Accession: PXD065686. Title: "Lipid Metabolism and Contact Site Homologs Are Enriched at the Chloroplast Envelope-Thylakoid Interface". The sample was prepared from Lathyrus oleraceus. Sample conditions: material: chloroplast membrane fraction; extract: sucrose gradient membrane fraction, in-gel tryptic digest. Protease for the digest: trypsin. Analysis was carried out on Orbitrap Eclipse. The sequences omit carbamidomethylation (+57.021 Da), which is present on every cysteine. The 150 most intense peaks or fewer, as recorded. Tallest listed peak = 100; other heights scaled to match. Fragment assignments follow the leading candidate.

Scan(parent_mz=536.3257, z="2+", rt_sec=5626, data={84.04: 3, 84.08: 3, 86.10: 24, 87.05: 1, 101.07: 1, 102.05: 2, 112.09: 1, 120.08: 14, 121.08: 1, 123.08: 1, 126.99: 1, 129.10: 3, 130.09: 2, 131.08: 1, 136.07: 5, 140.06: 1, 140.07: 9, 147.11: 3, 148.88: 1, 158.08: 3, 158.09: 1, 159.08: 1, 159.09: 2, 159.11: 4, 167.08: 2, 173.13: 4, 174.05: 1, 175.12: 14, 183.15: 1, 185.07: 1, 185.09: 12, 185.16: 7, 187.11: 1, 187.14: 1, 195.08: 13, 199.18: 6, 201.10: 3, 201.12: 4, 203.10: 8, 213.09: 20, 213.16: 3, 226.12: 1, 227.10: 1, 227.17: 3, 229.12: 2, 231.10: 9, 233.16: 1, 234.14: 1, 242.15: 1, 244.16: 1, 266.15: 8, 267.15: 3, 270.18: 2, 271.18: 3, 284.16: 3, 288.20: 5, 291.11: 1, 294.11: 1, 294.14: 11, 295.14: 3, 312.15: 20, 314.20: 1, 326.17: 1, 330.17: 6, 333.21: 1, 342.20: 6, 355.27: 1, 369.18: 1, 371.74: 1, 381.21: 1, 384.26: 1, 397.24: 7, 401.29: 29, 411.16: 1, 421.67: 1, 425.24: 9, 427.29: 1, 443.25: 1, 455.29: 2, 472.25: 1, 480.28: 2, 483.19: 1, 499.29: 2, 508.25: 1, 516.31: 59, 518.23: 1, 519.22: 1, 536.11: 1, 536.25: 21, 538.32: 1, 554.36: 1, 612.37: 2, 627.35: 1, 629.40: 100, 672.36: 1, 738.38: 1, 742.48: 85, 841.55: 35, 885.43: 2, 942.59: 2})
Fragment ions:
y1 +R 175.12
y2 +L 288.20
y3 +L 401.29
y4 +D 516.31
y5 +L 629.40
y6 +L 742.48
y6^2+ 371.74
y7 +V 841.55
y8 +T 942.59
b2 +ET 231.10
b3 +V 330.17
b4 +L 443.25
y1-NH3 158.09
y2-NH3 271.18
y3-NH3 384.26
y4-NH3 499.29
y5-NH3 612.37
b2-H2O 213.09
b3-H2O 312.15
b4-H2O 425.24
b5-H2O 538.32
a1 102.05
a2 203.10
internal TV-CO 173.13
internal VL-CO 185.16
internal LL-CO 199.18
internal TV 201.12
internal VL 213.16
internal LL 227.17
internal LD 229.12
internal LLD 342.20
internal TVLL 427.29
internal LLDL 455.29
imm E-H2O 84.04
imm L/I 86.10
imm R-NH3 112.09
Rank 1: ETVLLDLLR (confidence 99%)
Share of listed intensity explained: 73%
Cleavages seen: 8 of 8
Protein match: Mechanosensitive ion channel protein 2, chloroplastic-like (KIW84_022986, A0A9D4YHN9)
Residues: 435-443
Protein's organism: Pisum sativum